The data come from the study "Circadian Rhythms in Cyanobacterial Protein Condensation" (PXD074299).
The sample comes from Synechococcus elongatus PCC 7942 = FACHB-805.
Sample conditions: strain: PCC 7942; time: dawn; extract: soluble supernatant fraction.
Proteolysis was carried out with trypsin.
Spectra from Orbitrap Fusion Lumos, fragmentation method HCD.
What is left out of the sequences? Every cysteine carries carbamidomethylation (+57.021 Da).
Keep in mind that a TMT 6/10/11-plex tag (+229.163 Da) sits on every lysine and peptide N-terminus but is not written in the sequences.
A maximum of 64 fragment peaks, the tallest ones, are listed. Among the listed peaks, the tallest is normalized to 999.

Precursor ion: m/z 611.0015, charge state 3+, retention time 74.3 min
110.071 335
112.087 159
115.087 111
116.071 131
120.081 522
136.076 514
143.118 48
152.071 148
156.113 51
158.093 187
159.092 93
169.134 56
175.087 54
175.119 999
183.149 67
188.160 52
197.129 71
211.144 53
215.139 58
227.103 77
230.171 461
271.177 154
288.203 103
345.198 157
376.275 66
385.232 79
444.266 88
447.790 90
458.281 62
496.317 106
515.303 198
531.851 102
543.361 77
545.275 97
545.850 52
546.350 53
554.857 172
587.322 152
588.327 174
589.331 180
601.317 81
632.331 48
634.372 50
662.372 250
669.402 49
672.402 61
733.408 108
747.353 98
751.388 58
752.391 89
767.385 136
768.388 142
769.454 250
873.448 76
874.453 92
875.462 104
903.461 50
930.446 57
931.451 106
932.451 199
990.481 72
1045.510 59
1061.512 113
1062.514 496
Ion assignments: 112.087 immonium R-NH3 | 120.081 immonium F | 158.093 y1-NH3 | 175.119 y1 | 227.103 int PE | 230.171 tag ion | 271.177 y2-NH3 | 288.203 y2 | 385.232 y7^2 | 444.266 b2 | 515.303 b3 | 543.361 y5 | 634.372 a4 | 662.372 b4 | 672.402 y6 | 733.408 b5 | 769.454 y7 | 1045.510 b8-NH3
Sequence: VN[Deamidated]AFAQSNPEAAIIR
ID confidence: good
Mods: deamidation on N2
Elemental formula: C78[13C]4H132N21[15N]O25
Theoretical neutral mass: 1829.9839 Da
Error: -0.6 ppm
Bonds covered: 9 of 14
Protein's organism: Synechococcus elongatus
Measured neutral mass: 1829.983 Da
Order not shown by the fragments: V1-N2, Q6-N8, A11-I13